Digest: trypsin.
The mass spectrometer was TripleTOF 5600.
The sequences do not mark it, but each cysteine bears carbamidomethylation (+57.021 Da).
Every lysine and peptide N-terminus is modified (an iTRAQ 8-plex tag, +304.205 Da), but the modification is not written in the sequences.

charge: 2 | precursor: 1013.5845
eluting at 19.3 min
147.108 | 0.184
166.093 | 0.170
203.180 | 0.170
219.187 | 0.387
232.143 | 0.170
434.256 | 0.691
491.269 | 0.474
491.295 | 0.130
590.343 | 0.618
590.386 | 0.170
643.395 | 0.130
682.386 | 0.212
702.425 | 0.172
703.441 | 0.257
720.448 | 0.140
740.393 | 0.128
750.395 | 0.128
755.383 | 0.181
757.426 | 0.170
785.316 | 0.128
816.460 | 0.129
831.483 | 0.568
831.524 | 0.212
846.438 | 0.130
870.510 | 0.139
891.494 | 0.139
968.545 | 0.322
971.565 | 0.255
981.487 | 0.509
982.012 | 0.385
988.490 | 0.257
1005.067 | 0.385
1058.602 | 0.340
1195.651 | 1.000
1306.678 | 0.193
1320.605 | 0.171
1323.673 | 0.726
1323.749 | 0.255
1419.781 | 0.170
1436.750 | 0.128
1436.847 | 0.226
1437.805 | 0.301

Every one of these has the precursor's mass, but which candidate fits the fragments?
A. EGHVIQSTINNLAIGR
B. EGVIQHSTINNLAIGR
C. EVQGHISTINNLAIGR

B, sequence EGVIQHSTINNLAIGR.

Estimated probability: 0.99
Fragment ions:
232.143  y2
643.395  y6
757.426  y7
870.510  y8
971.565  y9
1058.602  y10
1195.651  y11
434.256  b1
491.269  b2
590.343  b3
703.441  b4
831.483  b5
968.545  b6
740.393  y7-NH3
1306.678  y12-NH3
1419.781  y13-NH3
1005.067  prec-NH3 2+